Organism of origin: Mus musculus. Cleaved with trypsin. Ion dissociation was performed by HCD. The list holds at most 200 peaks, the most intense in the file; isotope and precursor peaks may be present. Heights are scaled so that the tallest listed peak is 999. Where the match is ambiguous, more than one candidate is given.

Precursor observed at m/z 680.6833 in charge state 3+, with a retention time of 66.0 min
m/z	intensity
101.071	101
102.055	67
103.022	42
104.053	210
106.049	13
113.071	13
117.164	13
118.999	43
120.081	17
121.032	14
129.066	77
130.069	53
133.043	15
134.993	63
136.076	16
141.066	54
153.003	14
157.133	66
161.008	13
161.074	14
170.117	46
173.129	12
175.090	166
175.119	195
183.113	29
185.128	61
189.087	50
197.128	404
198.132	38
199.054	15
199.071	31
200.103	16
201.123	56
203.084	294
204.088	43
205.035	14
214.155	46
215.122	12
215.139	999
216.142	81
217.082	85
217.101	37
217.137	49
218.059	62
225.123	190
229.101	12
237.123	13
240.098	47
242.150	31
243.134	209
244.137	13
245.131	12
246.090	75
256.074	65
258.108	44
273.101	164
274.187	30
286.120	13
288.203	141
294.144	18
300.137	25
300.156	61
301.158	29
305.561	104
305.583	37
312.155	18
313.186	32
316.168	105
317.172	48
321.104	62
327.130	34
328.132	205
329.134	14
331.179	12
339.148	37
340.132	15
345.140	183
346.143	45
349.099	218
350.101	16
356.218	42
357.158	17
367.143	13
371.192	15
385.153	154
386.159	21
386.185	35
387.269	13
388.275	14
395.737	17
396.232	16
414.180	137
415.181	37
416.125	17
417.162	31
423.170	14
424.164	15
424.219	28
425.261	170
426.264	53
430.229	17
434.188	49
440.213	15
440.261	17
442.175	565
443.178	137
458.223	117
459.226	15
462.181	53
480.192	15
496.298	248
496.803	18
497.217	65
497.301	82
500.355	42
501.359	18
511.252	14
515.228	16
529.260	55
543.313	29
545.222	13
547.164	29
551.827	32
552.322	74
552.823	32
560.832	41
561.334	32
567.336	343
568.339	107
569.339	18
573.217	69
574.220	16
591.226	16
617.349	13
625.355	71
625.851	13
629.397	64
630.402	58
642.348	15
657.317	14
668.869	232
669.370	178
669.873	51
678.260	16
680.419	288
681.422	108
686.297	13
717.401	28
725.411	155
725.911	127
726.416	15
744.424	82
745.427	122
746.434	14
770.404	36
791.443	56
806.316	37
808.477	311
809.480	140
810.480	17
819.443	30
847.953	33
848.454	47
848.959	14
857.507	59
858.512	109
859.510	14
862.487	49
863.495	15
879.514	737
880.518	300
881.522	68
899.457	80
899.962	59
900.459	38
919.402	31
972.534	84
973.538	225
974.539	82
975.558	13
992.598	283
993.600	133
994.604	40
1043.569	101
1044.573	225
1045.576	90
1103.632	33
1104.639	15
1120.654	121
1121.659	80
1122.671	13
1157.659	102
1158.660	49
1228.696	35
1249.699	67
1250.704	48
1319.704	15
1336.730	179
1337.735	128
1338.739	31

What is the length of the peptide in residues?
19 residues in total.

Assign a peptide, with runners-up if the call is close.
ELCGGMISEQIAQLAAHLR
Conf.: confident, 99%

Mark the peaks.
101.071 -> immonium Q, 102.055 -> a1, 104.053 -> immonium M, 157.133 -> internal-IA-CO, 173.129 -> internal-IS-CO, 175.119 -> y1, 183.113 -> internal-IS-H2O, 185.128 -> internal-IA, 189.087 -> internal-SE-CO, 199.071 -> internal-SE-H2O, 200.103 -> internal-AQ, 201.123 -> internal-IS, 214.155 -> internal-QI-CO, 215.139 -> a2, 216.142 -> a2 isotope, 217.082 -> internal-SE, 217.101 -> internal-LC, 217.137 -> internal-MI-CO, 218.059 -> internal-CGG, 225.123 -> b2-H2O, 240.098 -> internal-EQ-H2O, 242.150 -> internal-QI, 243.134 -> b2, 244.137 -> b2 isotope, 245.131 -> internal-MI, 246.090 -> internal-GGM, 258.108 -> internal-EQ, 288.203 -> y2, 313.186 -> internal-QIA, 327.130 -> internal-SEQ-H2O, 328.132 -> b3-H2O, 329.134 -> b3-H2O isotope, 345.140 -> internal-SEQ, 346.143 -> internal-SEQ isotope, 349.099 -> internal-CGGM, 350.101 -> internal-CGGM isotope, 371.192 -> internal-EQI, 385.153 -> b4-H2O, 386.159 -> b4-H2O isotope, 396.232 -> y7-NH3++, 425.261 -> y3, 426.264 -> internal-IAQL, 440.261 -> y8++, 442.175 -> b5-H2O, 443.178 -> b5-H2O isotope, 458.223 -> internal-ISEQ, 459.226 -> internal-ISEQ isotope, 496.298 -> y4, 497.301 -> y4 isotope, 552.322 -> y10-NH3++, 552.823 -> y10-NH3++ isotope, 560.832 -> y10++, 561.334 -> y10++ isotope, 567.336 -> y5, 568.339 -> y5 isotope, 569.339 -> y5 2nd isotope, 573.217 -> b6-H2O, 574.220 -> b6-H2O isotope, 591.226 -> b6, 625.355 -> y11++, 625.851 -> y11++ isotope, 668.869 -> y12++, 669.370 -> y12++ isotope, 669.873 -> y12++ 2nd isotope, 686.297 -> b7-H2O, 725.411 -> y13++, 725.911 -> y13++ isotope, 726.416 -> y13++ 2nd isotope, 808.477 -> y7, 809.480 -> y7 isotope, 810.480 -> y7 2nd isotope, 819.443 -> y15++, 847.953 -> y16++, 848.454 -> y16++ isotope, 848.959 -> y16++ 2nd isotope, 862.487 -> y8-NH3, 863.495 -> y8-NH3 isotope, 879.514 -> y8, 880.518 -> y8 isotope, 881.522 -> y8 2nd isotope, 899.457 -> y17++, 899.962 -> y17++ isotope, 900.459 -> y17++ 2nd isotope, 992.598 -> y9, 993.600 -> y9 isotope, 994.604 -> y9 2nd isotope, 1103.632 -> y10-NH3, 1104.639 -> y10-NH3 isotope, 1120.654 -> y10, 1121.659 -> y10 isotope, 1122.671 -> y10 2nd isotope, 1249.699 -> y11, 1250.704 -> y11 isotope, 1319.704 -> y12-NH3, 1336.730 -> y12, 1337.735 -> y12 isotope, 1338.739 -> y12 2nd isotope

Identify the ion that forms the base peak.
m/z 215.139 is labelled a2, which refers to the first 2 residues (EL), charge 1+, minus CO.

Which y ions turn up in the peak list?
y1, y2, y3, y4, y5, y7, y8, y9, y10, y11, y12, y13, y15, y16 and y17.

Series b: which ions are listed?
b2 and b6.